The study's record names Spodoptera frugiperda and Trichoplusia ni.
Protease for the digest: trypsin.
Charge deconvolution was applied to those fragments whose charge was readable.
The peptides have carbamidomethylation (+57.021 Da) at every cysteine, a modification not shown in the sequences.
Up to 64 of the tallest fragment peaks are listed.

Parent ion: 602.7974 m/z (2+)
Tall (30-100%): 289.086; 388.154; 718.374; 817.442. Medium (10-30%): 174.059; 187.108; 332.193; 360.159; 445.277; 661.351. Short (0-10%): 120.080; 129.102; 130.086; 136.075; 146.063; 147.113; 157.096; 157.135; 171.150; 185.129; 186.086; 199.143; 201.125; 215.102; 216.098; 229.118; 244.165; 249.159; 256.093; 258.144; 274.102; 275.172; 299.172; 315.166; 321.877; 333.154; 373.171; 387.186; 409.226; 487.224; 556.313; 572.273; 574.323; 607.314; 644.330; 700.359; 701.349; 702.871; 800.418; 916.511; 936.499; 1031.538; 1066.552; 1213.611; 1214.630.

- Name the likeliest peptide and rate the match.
  (+42.01)-MDVVGSEIGQK
Reliability: 0.99
Lower-ranked matches: -

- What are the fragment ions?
  129.102 -> y1-H2O, 130.086 -> y1-NH3, 146.063 -> a1, 147.113 -> y1, 157.096 -> internal-VG, 171.150 -> internal-VV-CO, 174.059 -> b1, 186.086 -> internal-GQ, 187.108 -> internal-DV-CO, 199.143 -> internal-VV, 215.102 -> internal-DV, 256.093 -> internal-GSE-H2O, 258.144 -> y2-NH3, 274.102 -> internal-GSE, 275.172 -> y2, 289.086 -> b2, 299.172 -> internal-IGQ, 315.166 -> y3-NH3, 332.193 -> y3, 360.159 -> a3, 373.171 -> internal-VGSE, 387.186 -> internal-GSEI, 388.154 -> b3, 409.226 -> y8++, 445.277 -> y4, 487.224 -> b4, 556.313 -> y5-H2O, 574.323 -> y5, 644.330 -> y6-NH3, 661.351 -> y6, 700.359 -> y7-H2O, 701.349 -> y7-NH3, 718.374 -> y7, 800.418 -> y8-NH3, 817.442 -> y8, 916.511 -> y9, 1031.538 -> y10

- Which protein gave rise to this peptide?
  Zinc finger CCCH domain-containing protein 14 (SFRICE_019016, A0A2H1VYH5, Spodoptera frugiperda), residues 1 to 11; it is shared, with other genes numbering 2.

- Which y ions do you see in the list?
  y1, y2, y3, y4, y5, y6, y7, y8, y9 and y10.

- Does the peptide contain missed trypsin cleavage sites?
  Missed sites: 0.